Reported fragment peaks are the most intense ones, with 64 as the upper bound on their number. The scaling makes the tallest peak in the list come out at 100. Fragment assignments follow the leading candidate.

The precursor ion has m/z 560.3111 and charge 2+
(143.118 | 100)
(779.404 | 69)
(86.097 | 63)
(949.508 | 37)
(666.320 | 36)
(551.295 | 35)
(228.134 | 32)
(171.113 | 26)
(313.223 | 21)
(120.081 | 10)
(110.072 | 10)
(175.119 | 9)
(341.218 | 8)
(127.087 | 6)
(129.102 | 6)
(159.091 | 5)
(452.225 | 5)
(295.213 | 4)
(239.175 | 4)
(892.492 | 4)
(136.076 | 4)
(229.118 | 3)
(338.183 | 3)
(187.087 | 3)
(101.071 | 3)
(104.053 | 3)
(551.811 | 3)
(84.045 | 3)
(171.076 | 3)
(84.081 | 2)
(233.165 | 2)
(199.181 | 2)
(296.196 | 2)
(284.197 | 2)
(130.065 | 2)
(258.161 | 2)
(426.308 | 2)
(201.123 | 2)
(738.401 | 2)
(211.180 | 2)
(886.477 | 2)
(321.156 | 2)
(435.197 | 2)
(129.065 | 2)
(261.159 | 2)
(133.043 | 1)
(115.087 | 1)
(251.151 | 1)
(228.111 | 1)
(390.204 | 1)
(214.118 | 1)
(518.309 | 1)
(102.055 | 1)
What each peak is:
imm. L/I 86.097
imm. Y 136.076
a2 143.118
b2 171.113
y1 175.119
int LD-CO 201.123
int VN 214.118
b3 228.134
int LD 229.118
int IGI 284.197
a4 313.223
y2-NH3 321.156
y2 338.183
b4 341.218
y6++ 390.204
y3-NH3 435.197
y3 452.225
y4 551.295
y5 666.320
y6 779.404
y7 892.492
y8 949.508
Peptide: GIGILDVNYR (confidence 99%)
Modified residues: none | Elemental formula: C50H82N14O15 | Error: -0.7 ppm | Bonds covered: 8 of 9 | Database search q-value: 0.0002 | Protein: Peptidase S9 prolyl oligopeptidase catalytic domain-containing protein (NEMVEDRAFT_v1g163628, A7RWV1) | Position in protein: 446-455 | Precursor neutral mass: 1118.608 Da

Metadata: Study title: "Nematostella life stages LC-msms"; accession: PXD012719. Sampled organism(s): Nematostella vectensis. The proteins underwent trypsin digestion. Mass spectrometer: Q Exactive. The software merged each recognised isotope cluster into one peak at charge 1.